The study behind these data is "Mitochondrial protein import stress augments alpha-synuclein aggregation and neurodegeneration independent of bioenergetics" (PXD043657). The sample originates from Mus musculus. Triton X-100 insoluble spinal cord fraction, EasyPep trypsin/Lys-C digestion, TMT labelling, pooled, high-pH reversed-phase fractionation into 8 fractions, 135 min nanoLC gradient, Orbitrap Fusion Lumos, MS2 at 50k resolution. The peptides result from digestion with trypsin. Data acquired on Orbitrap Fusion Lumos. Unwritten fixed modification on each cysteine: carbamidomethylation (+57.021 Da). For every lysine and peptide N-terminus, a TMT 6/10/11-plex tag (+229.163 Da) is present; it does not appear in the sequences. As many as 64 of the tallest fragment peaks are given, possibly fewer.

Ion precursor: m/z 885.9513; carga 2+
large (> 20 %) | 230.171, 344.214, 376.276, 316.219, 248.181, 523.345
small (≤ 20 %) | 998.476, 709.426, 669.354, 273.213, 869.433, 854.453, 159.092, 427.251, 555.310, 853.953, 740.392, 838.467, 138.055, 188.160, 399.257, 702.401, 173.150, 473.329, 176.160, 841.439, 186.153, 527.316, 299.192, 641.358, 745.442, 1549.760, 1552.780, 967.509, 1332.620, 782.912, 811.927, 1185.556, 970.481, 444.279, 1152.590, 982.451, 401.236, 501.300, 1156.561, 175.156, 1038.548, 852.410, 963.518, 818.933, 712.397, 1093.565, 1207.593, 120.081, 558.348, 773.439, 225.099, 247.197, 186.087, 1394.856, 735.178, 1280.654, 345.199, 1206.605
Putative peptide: NM[Oxidation]QNAEEWFK 99%
Chemical formula: C73[13C]8H121N17[15N]2O23S; Monoisotopic mass: 1769.8813 Da; Matched intensity: 62%; Bonds covered: 9 of 9; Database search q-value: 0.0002; Order taken from the database: none
Peak annotations: cleaved tag 230.171 | b1 344.214 | y1 376.276 | a1 316.219 | y2 523.345 | b7-CH4SO 998.476 | y3 709.426 | b4-CH4SO 669.354 | b6-CH4SO 869.433 | p-CH4SO²⁺ iso1 854.453 | imm(W) 159.092 | b2-CH4SO 427.251 | b3-CH4SO 555.310 | p-CH4SO²⁺ 853.953 | b5-CH4SO 740.392 | y4 838.467 | y5 967.509 | y7 1152.590 | y6 1038.548 | imm(F) 120.081 | y8 1280.654